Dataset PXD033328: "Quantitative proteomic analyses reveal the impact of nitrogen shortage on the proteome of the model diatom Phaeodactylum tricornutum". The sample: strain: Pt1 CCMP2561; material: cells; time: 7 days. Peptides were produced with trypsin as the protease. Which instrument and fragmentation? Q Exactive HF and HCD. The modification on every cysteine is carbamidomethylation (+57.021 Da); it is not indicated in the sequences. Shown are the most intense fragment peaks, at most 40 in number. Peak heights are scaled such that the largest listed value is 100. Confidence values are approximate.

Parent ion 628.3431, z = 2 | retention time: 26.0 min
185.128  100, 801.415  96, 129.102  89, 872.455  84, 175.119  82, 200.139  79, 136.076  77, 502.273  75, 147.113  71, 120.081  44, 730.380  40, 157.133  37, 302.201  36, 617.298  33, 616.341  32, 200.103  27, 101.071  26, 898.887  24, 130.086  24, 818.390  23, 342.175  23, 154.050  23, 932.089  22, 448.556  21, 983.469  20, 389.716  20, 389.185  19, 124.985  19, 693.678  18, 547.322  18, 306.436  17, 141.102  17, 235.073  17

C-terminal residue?
Arginine (R).

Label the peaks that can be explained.
175.119: y(1) +R, 502.273: y(5), 617.298: y(6) +D, 730.380: y(7) +L, 801.415: y(8) +A, 872.455: y(9) +A, 185.128: b(2) +IA, 157.133: a(2), 200.103: int. AQ, 342.175: int. AAQA, 101.071: imm Q

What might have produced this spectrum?
IAAQAALDQAGAR
Estimated confidence: confident, 99%

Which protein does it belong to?
NAD(P)(+) transhydrogenase (Si-specific) (PHATRDRAFT_45428, B7FXN2), residues 643 to 655.

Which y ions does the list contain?
y1, y5, y6, y7, y8 and y9.